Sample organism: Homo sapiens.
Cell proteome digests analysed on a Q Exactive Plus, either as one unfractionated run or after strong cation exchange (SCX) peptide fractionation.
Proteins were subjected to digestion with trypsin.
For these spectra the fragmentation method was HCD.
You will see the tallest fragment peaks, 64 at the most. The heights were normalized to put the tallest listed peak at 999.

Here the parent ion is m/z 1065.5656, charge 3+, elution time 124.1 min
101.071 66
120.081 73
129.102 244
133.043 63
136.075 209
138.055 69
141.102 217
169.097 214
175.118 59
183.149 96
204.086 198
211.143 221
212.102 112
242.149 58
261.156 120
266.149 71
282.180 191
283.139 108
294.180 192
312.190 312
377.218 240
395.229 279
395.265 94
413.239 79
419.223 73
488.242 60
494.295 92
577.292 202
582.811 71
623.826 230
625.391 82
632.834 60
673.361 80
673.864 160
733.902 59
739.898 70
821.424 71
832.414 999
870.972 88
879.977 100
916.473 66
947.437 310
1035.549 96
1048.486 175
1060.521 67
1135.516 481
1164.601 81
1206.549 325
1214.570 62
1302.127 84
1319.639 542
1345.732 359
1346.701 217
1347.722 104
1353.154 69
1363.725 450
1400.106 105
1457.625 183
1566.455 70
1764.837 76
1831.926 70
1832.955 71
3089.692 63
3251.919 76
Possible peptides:
- NQQLHTVTLQTVPLTTVIASTDPSAGTGSQK with an M+1 precursor - fairly high
Elemental formula: C136H229N39O49 | Intensity explained: 58% | Cleavages seen: 12 of 30 | Source protein: ETS-related transcription factor Elf-1 (ELF1, P32519) | Protein positions: 435-465 | Protein's organism: Homo sapiens | Observed mass: 3193.675 Da (M+1 peak)
Peak annotations: y4 = 419.22, y6 = 577.29, y9 = 832.41, y10 = 947.44, y11 = 1048.49, y12 = 1135.52, y13 = 1206.55, y14 = 1319.64, b7 = 821.42, b9 = 1035.55, b11++ = 632.83, b12 = 1363.73, y1-H2O = 129.10, b11-H2O++ = 623.83, b12-NH3 = 1346.70, b12-H2O++ = 673.36, b16-NH3++ = 879.98, int. PL-CO = 183.15, int. PL = 211.14, int. QL = 242.15, int. PLT-H2O = 294.18, int. PLT = 312.19, int. PLTT = 413.24, int. PLTTVI = 625.39, immonium Q = 101.07, b12-H2O++ isotope = 673.86